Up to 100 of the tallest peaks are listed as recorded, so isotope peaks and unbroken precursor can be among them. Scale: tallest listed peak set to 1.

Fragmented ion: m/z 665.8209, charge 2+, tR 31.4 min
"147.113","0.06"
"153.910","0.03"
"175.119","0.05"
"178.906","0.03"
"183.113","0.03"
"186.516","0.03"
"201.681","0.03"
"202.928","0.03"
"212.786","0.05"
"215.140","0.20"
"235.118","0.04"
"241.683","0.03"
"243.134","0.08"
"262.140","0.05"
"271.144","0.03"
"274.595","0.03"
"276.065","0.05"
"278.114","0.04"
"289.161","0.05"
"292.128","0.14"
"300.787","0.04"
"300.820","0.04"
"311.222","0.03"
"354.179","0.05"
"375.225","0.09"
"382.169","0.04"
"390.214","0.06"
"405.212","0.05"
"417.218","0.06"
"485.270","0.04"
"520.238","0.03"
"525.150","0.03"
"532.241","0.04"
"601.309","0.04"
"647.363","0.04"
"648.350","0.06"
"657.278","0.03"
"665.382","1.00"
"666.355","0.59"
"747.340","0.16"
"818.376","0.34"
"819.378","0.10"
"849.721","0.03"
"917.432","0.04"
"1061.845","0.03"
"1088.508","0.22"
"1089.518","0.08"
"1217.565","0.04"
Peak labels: y1 = 175.119, y3 = 289.161, y4 = 417.218, y5 = 532.241, y7 = 747.340, y8 = 818.376, y9 = 917.432, y12 = 1088.508, y13 = 1217.565, b2 = 243.134, a2 = 215.140, y8 13C = 819.378, y12 13C = 1089.518
Sequence: LEGGGVASQDQGGR
Confidence in the match: 0.99
Modified residues: none
Molecular formula: C52H87N19O22
Monoisotopic mass: 1329.6273 Da
Precursor mass error: -0.0 ppm
Share of listed intensity explained: 33%
Protein: Scaffold attachment factor B2 (Safb2, A0A8I6AJV7)
Order not shown by the fragments: S8-Q9

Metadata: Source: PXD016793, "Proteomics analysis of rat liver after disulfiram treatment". The sample was prepared from Rattus norvegicus. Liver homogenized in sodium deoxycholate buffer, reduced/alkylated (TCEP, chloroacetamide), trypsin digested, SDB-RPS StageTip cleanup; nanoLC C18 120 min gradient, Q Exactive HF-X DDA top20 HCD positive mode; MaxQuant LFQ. Sample details: strain: Sprague-Dawley; material: liver; treatment: none (standard diet alone); dose: 0 mg/kg body weight; medium: standard diet; time: 12 weeks. The protein sample was treated with trypsin for digestion. Fragmented by HCD.